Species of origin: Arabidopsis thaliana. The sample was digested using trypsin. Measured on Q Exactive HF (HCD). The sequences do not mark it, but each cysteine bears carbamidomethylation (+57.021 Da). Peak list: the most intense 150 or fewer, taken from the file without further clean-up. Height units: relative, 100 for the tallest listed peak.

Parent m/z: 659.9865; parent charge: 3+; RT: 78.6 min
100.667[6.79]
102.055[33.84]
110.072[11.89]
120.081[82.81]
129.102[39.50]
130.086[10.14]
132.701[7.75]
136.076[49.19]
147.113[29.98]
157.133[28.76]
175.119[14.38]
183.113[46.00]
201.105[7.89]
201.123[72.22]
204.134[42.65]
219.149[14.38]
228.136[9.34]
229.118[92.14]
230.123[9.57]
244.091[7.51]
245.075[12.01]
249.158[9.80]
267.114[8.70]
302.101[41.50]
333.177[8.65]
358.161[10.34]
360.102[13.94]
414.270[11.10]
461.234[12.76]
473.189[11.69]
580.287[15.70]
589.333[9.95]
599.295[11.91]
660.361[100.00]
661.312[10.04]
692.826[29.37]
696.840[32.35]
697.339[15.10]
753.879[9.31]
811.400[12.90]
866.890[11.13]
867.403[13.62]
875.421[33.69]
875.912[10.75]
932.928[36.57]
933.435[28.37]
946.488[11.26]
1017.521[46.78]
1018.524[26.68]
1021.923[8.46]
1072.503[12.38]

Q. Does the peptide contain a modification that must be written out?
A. No, there is none to report.

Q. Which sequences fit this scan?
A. LDEDLNNFAEDLKQEGK (firm, 99%)

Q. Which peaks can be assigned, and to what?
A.
229.12	b2
120.08	imm F
201.12	a2
1017.52	y9
204.13	y2
129.10	y1-H2O
932.93	y16^2
102.06	imm E
875.42	y15^2
696.84	y12^2
147.11	y1
933.44	y16^2 isotope
1018.52	y9 isotope
697.34	y12^2 isotope
360.10	internal-DED
461.23	y4
245.08	internal-DE
473.19	b4
946.49	y8
358.16	b3
130.09	y1-NH3
589.33	y5
230.12	b2 isotope
228.14	internal-LN
333.18	y3

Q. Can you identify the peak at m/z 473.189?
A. m/z 473.189, ion b4, the first 4 residues (LDED), charge 1+.

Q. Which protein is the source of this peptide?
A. PHD finger protein ING2 (ING2, B3H615), residues 118 to 134; it is shared, with other genes numbering 1.

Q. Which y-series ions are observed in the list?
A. y1, y2, y3, y4, y5, y8, y9, y12, y15 and y16.

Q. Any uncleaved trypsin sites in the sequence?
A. Uncut after K13; total 1.